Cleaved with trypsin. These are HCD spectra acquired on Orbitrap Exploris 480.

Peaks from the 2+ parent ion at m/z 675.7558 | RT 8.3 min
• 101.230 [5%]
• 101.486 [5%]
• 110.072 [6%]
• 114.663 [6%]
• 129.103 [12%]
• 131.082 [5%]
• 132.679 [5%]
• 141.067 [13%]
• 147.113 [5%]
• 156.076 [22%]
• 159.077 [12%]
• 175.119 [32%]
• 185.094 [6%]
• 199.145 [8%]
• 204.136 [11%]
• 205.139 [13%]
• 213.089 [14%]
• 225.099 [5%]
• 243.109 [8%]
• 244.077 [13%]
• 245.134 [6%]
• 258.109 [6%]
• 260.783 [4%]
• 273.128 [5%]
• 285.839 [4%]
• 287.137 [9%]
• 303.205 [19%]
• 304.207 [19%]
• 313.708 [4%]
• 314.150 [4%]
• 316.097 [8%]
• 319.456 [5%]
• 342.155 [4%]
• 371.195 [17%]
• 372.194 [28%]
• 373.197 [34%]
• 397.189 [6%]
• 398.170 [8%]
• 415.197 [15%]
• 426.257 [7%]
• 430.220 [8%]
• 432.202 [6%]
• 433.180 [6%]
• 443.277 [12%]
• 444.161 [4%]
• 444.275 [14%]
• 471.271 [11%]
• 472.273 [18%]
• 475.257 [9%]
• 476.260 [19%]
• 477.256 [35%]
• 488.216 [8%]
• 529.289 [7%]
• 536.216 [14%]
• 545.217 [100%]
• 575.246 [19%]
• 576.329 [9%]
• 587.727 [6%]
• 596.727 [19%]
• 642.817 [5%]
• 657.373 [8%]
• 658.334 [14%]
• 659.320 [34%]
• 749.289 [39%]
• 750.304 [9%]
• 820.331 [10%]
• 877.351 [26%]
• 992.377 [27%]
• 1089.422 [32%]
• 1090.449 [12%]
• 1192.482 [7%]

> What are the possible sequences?
1. ASCPDGAC[+71.0371]SSSASH - 90%

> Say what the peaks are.
110.072 is H immonium; 131.082 is a2; 141.067 is b2-H2O; 156.076 is y1; 159.077 is b2; 185.094 is int. PD-CO; 213.089 is int. PD; 225.099 is y2-H2O; 243.109 is y2; 244.077 is b3-H2O; 314.150 is y3; 316.097 is int. CPD; 488.216 is y5; 536.216 is y11-H2O^2; 545.217 is y11^2; 575.246 is y6; 587.727 is y12-H2O^2; 596.727 is y12^2; 749.289 is y7; 820.331 is y8; 877.351 is y9; 992.377 is y10; 1089.422 is y11

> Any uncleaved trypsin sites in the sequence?
Zero.

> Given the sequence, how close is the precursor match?
The calculated m/z equals 675.7561; accordingly, the error equals -0.4 ppm.

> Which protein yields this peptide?
Rubrerythrin diiron-binding domain-containing protein (Amuc_2055, B2UP94), residues 101 to 114.

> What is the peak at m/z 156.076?
At m/z 156.076 the ion is y1, which denotes the last residue (H), charge 1+.